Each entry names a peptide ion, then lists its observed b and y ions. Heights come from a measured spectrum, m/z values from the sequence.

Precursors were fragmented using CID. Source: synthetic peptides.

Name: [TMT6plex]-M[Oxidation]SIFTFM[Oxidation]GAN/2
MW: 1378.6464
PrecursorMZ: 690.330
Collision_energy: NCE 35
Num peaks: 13
261.119 11 y3
377.206 11 b1
408.155 39 y4
555.223 39 y5
577.322 94 b3
656.271 67 y6
724.390 100 b4
803.339 61 y7
825.438 50 b5
972.506 83 b6
1119.542 61 b7
1176.563 11 b8
1247.600 11 b9

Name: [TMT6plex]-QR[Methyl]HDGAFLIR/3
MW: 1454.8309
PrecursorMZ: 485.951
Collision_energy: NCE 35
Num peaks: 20
175.119 5 y1
264.676 5 b2 2+
310.200 1 y5 2+
333.206 12 b3 2+
358.229 2 b1
390.719 100 b4 2+
401.287 6 y3
419.230 2 b5 2+
454.749 5 b6 2+
464.754 7 y8 2+
528.346 10 b2
548.355 3 y4
549.812 1 y9 2+
584.825 26 b8 2+
619.393 1 y5
641.367 16 b9 2+
665.404 1 b3
676.414 53 y6
791.441 11 y7
928.500 1 y8

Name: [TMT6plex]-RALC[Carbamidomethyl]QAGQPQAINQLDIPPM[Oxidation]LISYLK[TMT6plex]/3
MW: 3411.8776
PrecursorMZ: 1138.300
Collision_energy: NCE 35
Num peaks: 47
376.276 6 y1
489.360 5 y2
557.803 2 b8 2+
652.423 6 y3
653.886 48 y9 2+
670.359 4 b10 2+
705.877 5 b11 2+
710.428 4 y10 2+
739.455 14 y4
762.419 5 b12 2+
819.441 4 b13 2+
824.483 1 y12 2+
852.539 6 y5
858.482 4 b5
883.470 12 b14 2+
929.519 5 b6
940.012 14 b15 2+
965.623 6 y6
986.540 4 b7
997.526 100 b16 2+
1037.595 1 y16 2+
1054.068 80 b17 2+
1102.594 28 b18 2+
1112.659 4 y7
1114.599 25 b8
1150.150 2 y18 2+
1209.711 6 y8
1211.652 1 b9
1224.638 2 b20 2+
1242.690 31 y20 2+
1281.180 5 b21 2+
1306.764 96 y9
1337.722 8 b22 2+
1339.710 2 b10
1342.238 2 y22 2+
1410.747 4 b11
1419.848 18 y10
1422.254 2 y23 2+
1462.770 2 b24 2+
1519.312 7 b25 2+
1523.831 5 b12
1534.875 7 y11
1637.874 2 b13
1647.959 2 y12
1776.018 2 y13
1890.061 4 y14
1994.044 5 b16

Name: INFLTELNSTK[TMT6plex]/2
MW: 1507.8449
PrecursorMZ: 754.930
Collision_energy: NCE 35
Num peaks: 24
228.134 3 b2
375.203 24 b3
376.276 48 y1
396.245 1 y5 2+
460.766 6 y6 2+
477.323 43 y2
488.287 9 b4
511.290 3 y7 2+
564.355 49 y3
567.832 3 y8 2+
589.334 7 b5
641.366 23 y9 2+
678.398 100 y4
698.388 6 y10 2+
718.377 27 b6
791.482 47 y5
831.461 24 b7
920.525 34 y6
945.504 18 b8
1021.573 54 y7
1032.536 13 b9
1133.584 9 b10
1134.657 20 y8
1281.725 4 y9

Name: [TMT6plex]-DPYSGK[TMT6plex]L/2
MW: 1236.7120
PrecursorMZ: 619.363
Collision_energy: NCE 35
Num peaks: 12
345.197 75 b1
442.250 1 b2
447.268 2 y6 2+
489.360 3 y2
546.381 8 y3
553.816 21 b6 2+
605.313 7 b3
633.413 9 y4
692.345 3 b4
749.367 1 b5
796.477 3 y5
893.529 100 y6

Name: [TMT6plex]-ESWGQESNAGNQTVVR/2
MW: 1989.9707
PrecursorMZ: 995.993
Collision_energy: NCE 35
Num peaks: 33
359.213 36 b1
373.256 7 y3
446.245 36 b2
474.303 8 y4
523.273 1 y10 2+
587.794 2 y11 2+
602.362 12 y5
632.324 32 b3
651.823 1 y12 2+
680.334 1 y13 2+
689.346 26 b4
716.405 11 y6
773.426 37 y7
816.890 4 y15 2+
817.404 52 b5
844.464 39 y8
946.447 95 b6
958.506 28 y9
1033.479 23 b7
1045.538 100 y10
1147.522 34 b8
1174.581 40 y11
1218.559 35 b9
1275.580 13 b10
1302.640 19 y12
1359.661 75 y13
1389.623 15 b11
1517.682 9 b12
1545.740 27 y14
1618.729 7 b13
1632.772 53 y15
1717.798 11 b14
1816.866 24 b15

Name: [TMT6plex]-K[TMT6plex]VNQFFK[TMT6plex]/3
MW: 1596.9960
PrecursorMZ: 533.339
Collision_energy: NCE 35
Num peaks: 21
262.176 1 y2 2+
294.218 24 b1 2+
343.752 28 b2 2+
376.276 66 y1
400.773 65 b3 2+
456.761 8 y5 2+
464.803 85 b4 2+
506.295 15 y6 2+
523.344 100 y2
538.337 39 b5 2+
587.428 18 b1
611.871 42 b6 2+
670.413 66 y3
686.497 17 b2
798.471 18 y4
800.539 14 b3
912.514 25 y5
928.598 6 b4
1011.582 10 y6
1075.666 6 b5
1222.735 4 b6

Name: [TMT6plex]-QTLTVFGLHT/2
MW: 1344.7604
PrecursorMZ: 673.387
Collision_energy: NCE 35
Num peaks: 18
257.124 58 y2
287.653 3 y5 2+
358.229 20 b1
370.208 5 y3
387.711 3 y7 2+
427.230 20 y4
444.253 3 y8 2+
459.276 11 b2
494.777 5 y9 2+
572.361 29 b3
574.298 38 y5
772.477 58 b5
774.414 43 y7
887.499 5 y8
919.545 29 b6
976.567 45 b7
988.546 5 y9
1089.651 100 b8

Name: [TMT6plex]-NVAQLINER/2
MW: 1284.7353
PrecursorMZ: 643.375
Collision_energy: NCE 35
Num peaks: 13
304.162 3 y2
344.213 62 b1
418.204 10 y3
443.282 43 b2
514.319 50 b3
531.289 22 y4
755.461 87 b5
772.431 27 y6
843.468 100 y7
868.545 68 b6
942.537 46 y8
982.588 20 b7
1111.631 55 b8